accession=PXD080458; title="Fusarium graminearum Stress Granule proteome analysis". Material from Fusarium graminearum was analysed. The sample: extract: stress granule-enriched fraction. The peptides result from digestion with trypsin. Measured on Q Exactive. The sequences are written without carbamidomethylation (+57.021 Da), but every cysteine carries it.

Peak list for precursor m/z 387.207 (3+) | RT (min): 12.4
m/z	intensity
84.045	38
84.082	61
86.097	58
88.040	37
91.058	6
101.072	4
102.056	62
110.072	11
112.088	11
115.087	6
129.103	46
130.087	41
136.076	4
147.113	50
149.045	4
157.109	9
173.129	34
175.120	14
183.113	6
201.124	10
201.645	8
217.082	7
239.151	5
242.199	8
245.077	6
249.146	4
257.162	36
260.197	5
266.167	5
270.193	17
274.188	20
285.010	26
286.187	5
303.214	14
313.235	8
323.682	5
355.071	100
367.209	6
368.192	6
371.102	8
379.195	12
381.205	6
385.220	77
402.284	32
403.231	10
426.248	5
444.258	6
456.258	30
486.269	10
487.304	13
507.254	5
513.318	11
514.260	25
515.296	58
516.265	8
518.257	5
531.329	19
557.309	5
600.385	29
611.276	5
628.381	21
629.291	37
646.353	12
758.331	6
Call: RLDEDEVRK
Certainty: 0.99
Chemical formula: C47H82N16O18
Explained intensity: 62%
Source protein: Frg1-like family protein (FUG_LOCUS89523, A0A2H3GMV8)
Species: Gibberella zeae
Stretches of unproven order: R1-L2
Annotated peaks: {"147.11": "y1", "303.21": "y2", "402.28": "y3", "201.65": "y3++", "531.33": "y4", "266.17": "y4++", "646.35": "y5", "323.68": "y5++", "270.19": "b2", "385.22": "b3", "514.26": "b4", "629.29": "b5", "758.33": "b6", "507.25": "b8++", "129.10": "y1-H2O", "130.09": "y1-NH3", "286.19": "y2-NH3", "513.32": "y4-H2O", "257.16": "y4-H2O++", "379.20": "y6-H2O++", "367.21": "b3-H2O", "368.19": "b3-NH3", "611.28": "b5-H2O", "242.20": "a2", "486.27": "a4", "381.21": "prec-H2O+++", "217.08": "int(DE-CO)", "245.08": "int(DE)", "84.05": "Imm-E-H2O", "84.08": "Imm-K-NH3", "86.10": "Imm-L/I", "88.04": "Imm-D", "102.06": "Imm-E", "112.09": "Imm-R-NH3"}